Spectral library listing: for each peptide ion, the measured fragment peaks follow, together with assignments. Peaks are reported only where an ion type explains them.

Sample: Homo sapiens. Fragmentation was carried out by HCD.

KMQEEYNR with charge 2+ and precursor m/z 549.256
1. 136.0762 / 9% [Y immonium]
2. 158.0927 / 12% [y1-NH3]
3. 175.1193 / 31% [y1]
4. 260.1428 / 10% [b2]
5. 272.1367 / 9% [y2-NH3]
6. 289.1619 / 10% [y2]
7. 387.1531 / 7% [QEE internal]
8. 410.6851 / 8% [y6-H2O²⁺]
9. 435.2011 / 9% [y3-NH3]
10. 452.2257 / 17% [y3]
11. 540.7471 / 7% [precursor-NH3²⁺]
12. 563.2618 / 7% [y4-H2O]
13. 564.2448 / 26% [y4-NH3]
14. 581.2684 / 28% [y4]
15. 710.3112 / 44% [y5]
16. 820.3613 / 19% [y6-H2O]
17. 838.3701 / 88% [y6]
18. 969.4111 / 100% [y7]
Confidence in the match: very strong

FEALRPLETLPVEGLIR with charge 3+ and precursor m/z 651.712
1. 169.1329 / 14% [PV-CO internal]
2. 175.1178 / 8% [y1]
3. 183.1480 / 2% [PL-CO internal]
4. 197.1274 / 8% [PV internal]
5. 201.1208 / 2% [VE-CO internal]
6. 211.1429 / 2% [PL internal]
7. 229.1158 / 1% [VE internal]
8. 249.1219 / 18% [a2]
9. 277.1172 / 13% [b2]
10. 326.1692 / 2% [PVE internal]
11. 340.1849 / 2% [PLE internal]
12. 348.1537 / 2% [b3]
13. 392.2375 / 27% [y7²⁺]
14. 458.3062 / 14% [y4]
15. 478.7582 / 2% [b8²⁺]
16. 520.2783 / 5% [b9-H2O²⁺]
17. 529.2850 / 7% [b9²⁺]
18. 587.3483 / 32% [y5]
19. 617.3385 / 5% [b5]
20. 686.4155 / 16% [y6]
21. 746.9421 / 2% [y13²⁺]
22. 766.4382 / 2% [y7-NH3]
23. 783.4678 / 100% [y7]
24. 803.4801 / 5% [y14²⁺]
25. 838.9996 / 28% [y15²⁺]
26. 896.5554 / 2% [y8]
27. 903.5196 / 8% [y16²⁺]
28. 928.5153 / 2% [a8]
29. 956.5149 / 10% [b8]
30. 997.5944 / 2% [y9]
31. 1029.5686 / 5% [a9]
32. 1039.5508 / 15% [b9-H2O]
33. 1057.5621 / 30% [b9]
34. 1142.6488 / 14% [a10]
35. 1170.6464 / 18% [b10]
36. 1336.7687 / 2% [y12]
Confidence in the match: very strong

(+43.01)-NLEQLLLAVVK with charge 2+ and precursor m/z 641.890
1. 101.0704 / 8% [Q immonium]
2. 102.0547 / 8% [E immonium]
3. 129.1015 / 7% [y1-H2O]
4. 130.0604 / 6% [a1]
5. 130.0854 / 9% [y1-NH3]
6. 147.1116 / 21% [y1]
7. 158.0550 / 100% [b1]
8. 214.1539 / 3% [QL-CO internal]
9. 227.1733 / 5% [LL internal]
10. 240.0962 / 5% [EQ-H2O internal]
11. 242.1492 / 8% [QL internal]
12. 243.1413 / 10% [a2]
13. 246.1797 / 28% [y2]
14. 254.1116 / 4% [b2-NH3]
15. 258.1065 / 5% [EQ internal]
16. 271.1382 / 47% [b2]
17. 284.1945 / 6% [LAV internal]
18. 298.2099 / 7% [LLA internal]
19. 345.2472 / 16% [y3]
20. 353.1806 / 6% [LEQ-H2O internal]
21. 355.2299 / 5% [QLL internal]
22. 371.1896 / 13% [LEQ internal]
23. 383.1535 / 14% [b3-NH3]
24. 397.2790 / 8% [LLAV internal]
25. 400.1787 / 18% [b3]
26. 416.2837 / 26% [y4]
27. 484.2750 / 2% [LEQL internal]
28. 511.2094 / 5% [b4-NH3]
29. 528.2357 / 10% [b4]
30. 529.3674 / 27% [y5]
31. 754.4023 / 6% [b6]
32. 755.5339 / 31% [y7]
33. 866.5616 / 14% [y8-NH3]
34. 883.5913 / 38% [y8]
35. 994.6171 / 6% [y9-H2O]
36. 1012.6339 / 39% [y9]
37. 1125.7140 / 9% [y10]
Confidence in the match: very strong

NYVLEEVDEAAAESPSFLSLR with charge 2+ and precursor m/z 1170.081
1. 136.0763 / 9% [Y immonium]
2. 175.1197 / 13% [y1]
3. 213.1607 / 6% [VL internal]
4. 243.1345 / 8% [LE internal]
5. 250.1197 / 28% [a2]
6. 259.0938 / 4% [EE internal]
7. 278.1146 / 53% [b2]
8. 288.2030 / 8% [y2]
9. 332.1624 / 5% [PSF internal]
10. 342.2040 / 4% [VLE internal]
11. 349.1886 / 6% [a3]
12. 359.1726 / 5% [b3-H2O]
13. 360.1554 / 6% [b3-NH3]
14. 372.1775 / 12% [LEE internal]
15. 375.2367 / 26% [y3]
16. 377.1834 / 88% [b3]
17. 471.2462 / 11% [VLEE internal]
18. 473.2431 / 5% [b4-NH3]
19. 488.3206 / 12% [y4]
20. 490.2670 / 18% [b4]
21. 591.3176 / 3% [a5]
22. 619.3112 / 19% [b5]
23. 635.3903 / 7% [y5]
24. 730.3439 / 3% [b6-H2O]
25. 731.3301 / 10% [b6-NH3]
26. 748.3526 / 28% [b6]
27. 819.4760 / 74% [y7]
28. 830.4026 / 7% [b7-NH3]
29. 847.4204 / 17% [b7]
30. 906.5082 / 100% [y8]
31. 962.4510 / 8% [b8]
32. 1017.5374 / 4% [y9-H2O]
33. 1035.5507 / 61% [y9]
34. 1074.4630 / 5% [b9-NH3]
35. 1091.5013 / 7% [b9]
36. 1106.5887 / 85% [y10]
37. 1145.5010 / 6% [b10-NH3]
38. 1162.5350 / 12% [b10]
39. 1177.6272 / 74% [y11]
40. 1233.5769 / 10% [b11]
41. 1248.6614 / 41% [y12]
42. 1377.7059 / 20% [y13]
43. 1492.7366 / 50% [y14]
44. 1591.8036 / 17% [y15]
45. 1592.8124 / 20% [y15+i]
46. 1720.8397 / 15% [y16]
47. 1849.9041 / 10% [y17]
48. 1850.8920 / 12% [y17+i]
49. 1962.9895 / 9% [y18]
Confidence in the match: very strong